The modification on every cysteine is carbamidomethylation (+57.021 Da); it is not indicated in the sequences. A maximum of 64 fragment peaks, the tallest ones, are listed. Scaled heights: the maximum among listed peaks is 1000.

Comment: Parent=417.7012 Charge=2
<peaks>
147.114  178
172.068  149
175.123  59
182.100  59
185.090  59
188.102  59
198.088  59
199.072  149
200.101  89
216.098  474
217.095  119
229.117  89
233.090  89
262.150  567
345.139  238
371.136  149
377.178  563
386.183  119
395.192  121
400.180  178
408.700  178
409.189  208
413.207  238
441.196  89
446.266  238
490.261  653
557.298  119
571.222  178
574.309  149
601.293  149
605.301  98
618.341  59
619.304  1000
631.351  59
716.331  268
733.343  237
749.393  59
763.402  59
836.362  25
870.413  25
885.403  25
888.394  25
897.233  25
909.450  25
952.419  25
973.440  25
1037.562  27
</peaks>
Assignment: TNELDSR (prob. 99%)
Error: -0.1 ppm
Explained intensity: 64%
Bond coverage: 5 of 6
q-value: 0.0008
Observed mass: 833.388 Da
Peak identities:
<peaks>
147.114  178 n/a
172.068  149 n/a
175.123  59 n/a
182.100  59 n/a
185.090  59 n/a
188.102  59 a2
198.088  59 b2-H2O
199.072  149 b2-NH3
200.101  89 n/a
216.098  474 b2
217.095  119 n/a
229.117  89 int LD
233.090  89 n/a
262.150  567 y2
345.139  238 b3
371.136  149 n/a
377.178  563 y3
386.183  119 n/a
395.192  121 n/a
400.180  178 n/a
408.700  178 precursor-H2O²⁺
409.189  208 precursor-NH3²⁺
413.207  238 n/a
441.196  89 b4-NH3
446.266  238 n/a
490.261  653 y4
557.298  119 n/a
571.222  178 n/a
574.309  149 n/a
601.293  149 y5-H2O
605.301  98 n/a
618.341  59 n/a
619.304  1000 y5
631.351  59 n/a
716.331  268 y6-NH3
733.343  237 y6
749.393  59 n/a
763.402  59 n/a
836.362  25 n/a
870.413  25 n/a
885.403  25 n/a
888.394  25 n/a
897.233  25 n/a
909.450  25 n/a
952.419  25 n/a
973.440  25 n/a
1037.562  27 n/a
</peaks>

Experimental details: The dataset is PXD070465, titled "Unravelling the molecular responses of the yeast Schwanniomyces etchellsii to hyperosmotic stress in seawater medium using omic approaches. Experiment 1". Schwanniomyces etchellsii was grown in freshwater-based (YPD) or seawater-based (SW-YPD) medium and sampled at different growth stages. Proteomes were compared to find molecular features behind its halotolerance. Conditions of this sample: organism: Schwanniomyces etchellsii; strain: CECT 11406; material: yeast cells. Enzyme used for proteolysis: trypsin. For these measurements the instrument was TripleTOF 6600+.